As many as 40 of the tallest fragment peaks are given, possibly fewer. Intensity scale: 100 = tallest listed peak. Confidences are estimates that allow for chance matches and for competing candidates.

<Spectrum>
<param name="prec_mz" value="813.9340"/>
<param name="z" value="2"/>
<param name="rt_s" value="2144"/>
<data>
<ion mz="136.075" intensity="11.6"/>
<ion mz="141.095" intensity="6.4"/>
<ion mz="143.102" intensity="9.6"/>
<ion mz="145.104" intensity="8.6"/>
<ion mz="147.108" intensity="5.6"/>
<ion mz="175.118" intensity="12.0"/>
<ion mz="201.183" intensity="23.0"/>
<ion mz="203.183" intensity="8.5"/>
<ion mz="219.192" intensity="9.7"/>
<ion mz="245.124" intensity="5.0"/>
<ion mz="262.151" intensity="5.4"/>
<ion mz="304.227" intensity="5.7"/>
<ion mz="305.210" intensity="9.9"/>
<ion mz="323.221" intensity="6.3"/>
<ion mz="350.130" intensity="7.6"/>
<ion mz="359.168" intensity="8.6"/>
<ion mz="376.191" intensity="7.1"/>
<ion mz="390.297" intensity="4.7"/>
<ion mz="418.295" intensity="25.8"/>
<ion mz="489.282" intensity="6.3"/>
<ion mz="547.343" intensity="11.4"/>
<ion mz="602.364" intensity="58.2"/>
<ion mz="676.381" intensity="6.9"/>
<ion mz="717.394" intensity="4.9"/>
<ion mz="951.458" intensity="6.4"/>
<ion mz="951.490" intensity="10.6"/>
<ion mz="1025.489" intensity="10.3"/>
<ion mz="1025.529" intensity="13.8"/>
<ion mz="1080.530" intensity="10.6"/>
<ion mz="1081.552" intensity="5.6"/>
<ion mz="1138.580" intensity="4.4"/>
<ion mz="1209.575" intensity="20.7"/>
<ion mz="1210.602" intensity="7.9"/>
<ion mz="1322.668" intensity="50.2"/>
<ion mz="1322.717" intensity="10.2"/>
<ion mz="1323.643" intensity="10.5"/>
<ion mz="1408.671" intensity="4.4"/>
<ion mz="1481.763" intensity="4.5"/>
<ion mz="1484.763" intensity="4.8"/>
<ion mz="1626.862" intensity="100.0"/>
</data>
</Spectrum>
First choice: [iTRAQ8plex]-LEESFDLINSR
Confidence: 99%
Theoretical neutral mass: 1625.8568 Da
Mass error: -2.0 ppm
Explained intensity: 58%
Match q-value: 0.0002
From protein: Aldehyde dehydrogenase (Ahy_A07g033729, A0A445C9X6)
Position in protein: 364-374
Neutral mass: 1625.853 Da
Order not fixed by the main ion series: S4-F5
Peaks accounted for: [(175.118, "y1+"), (262.151, "y2+"), (376.191, "y3+"), (489.282, "y4+"), (602.364, "y5+"), (717.394, "y6+"), (951.490, "y8+"), (1080.530, "y9+"), (1209.575, "y10+"), (418.295, "b1+"), (547.343, "b2+"), (676.381, "b3+"), (1025.529, "b6+"), (1138.580, "b7+"), (245.124, "y2-NH3+"), (359.168, "y3-NH3+"), (390.297, "a1+"), (1626.862, "prec+")]

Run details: Source species: Arachis hypogaea. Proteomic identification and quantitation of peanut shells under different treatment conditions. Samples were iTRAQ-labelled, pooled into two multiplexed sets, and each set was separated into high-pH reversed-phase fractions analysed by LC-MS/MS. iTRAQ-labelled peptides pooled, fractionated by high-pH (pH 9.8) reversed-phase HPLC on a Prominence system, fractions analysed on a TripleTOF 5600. Sample details: run type: fraction series; material: shell; extract: high-pH reversed-phase peptide fraction; itraq channels: mixed treatment conditions. Proteins were digested with trypsin. Instrument of acquisition: TripleTOF 5600.